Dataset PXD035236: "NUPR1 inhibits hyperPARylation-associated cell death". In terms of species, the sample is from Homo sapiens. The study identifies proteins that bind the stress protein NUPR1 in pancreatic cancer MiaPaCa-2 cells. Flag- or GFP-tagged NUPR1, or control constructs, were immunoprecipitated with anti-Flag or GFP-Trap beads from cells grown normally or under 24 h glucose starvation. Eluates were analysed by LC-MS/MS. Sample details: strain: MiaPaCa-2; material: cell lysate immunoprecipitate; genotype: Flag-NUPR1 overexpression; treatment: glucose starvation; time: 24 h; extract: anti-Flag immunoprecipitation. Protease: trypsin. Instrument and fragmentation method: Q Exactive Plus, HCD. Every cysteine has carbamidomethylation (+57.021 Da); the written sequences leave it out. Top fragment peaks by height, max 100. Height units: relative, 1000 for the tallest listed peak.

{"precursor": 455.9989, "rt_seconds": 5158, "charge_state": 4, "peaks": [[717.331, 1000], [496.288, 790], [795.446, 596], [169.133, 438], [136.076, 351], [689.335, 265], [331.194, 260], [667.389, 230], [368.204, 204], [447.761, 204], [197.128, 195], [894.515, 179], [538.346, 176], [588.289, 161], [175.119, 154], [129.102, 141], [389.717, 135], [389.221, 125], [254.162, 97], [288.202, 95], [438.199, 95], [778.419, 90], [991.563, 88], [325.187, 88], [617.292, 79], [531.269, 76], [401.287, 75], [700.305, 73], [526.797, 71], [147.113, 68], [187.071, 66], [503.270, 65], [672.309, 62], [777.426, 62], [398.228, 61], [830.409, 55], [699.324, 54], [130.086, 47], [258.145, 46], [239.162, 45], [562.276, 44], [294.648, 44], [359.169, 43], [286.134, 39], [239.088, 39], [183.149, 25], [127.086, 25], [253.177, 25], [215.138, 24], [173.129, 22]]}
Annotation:
y1: 175.119
y2: 288.202
y3: 401.287
y4: 538.346
y5: 667.389
y6: 795.446
y6^2: 398.228
y7: 894.515
y7^2: 447.761
y8: 991.563
y8^2: 496.288
y8^3: 331.194
b2: 254.162
b3: 368.204
b4: 531.269
b5: 588.289
b5^2: 294.648
b6: 717.331
b6^2: 359.169
b7: 830.409
y6-NH3: 778.419
y6-H2O^2: 389.221
y6-NH3^2: 389.717
b5-NH3^2: 286.134
b6-H2O: 699.324
b6-NH3: 700.305
a4: 503.270
a6: 689.335
PV-CO internal: 169.133
GE internal: 187.071
PV internal: 197.128
PVQ internal: 325.187
immonium Y: 136.076
Shortlist:
1. RPNYGEIPVQEHLLR	very strong
Precursor error: -1.5 ppm
Matched intensity: 88%
Backbone bonds with an ion: 13 of 14
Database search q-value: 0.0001
Organism: Homo sapiens
Neutral mass: 1819.966 Da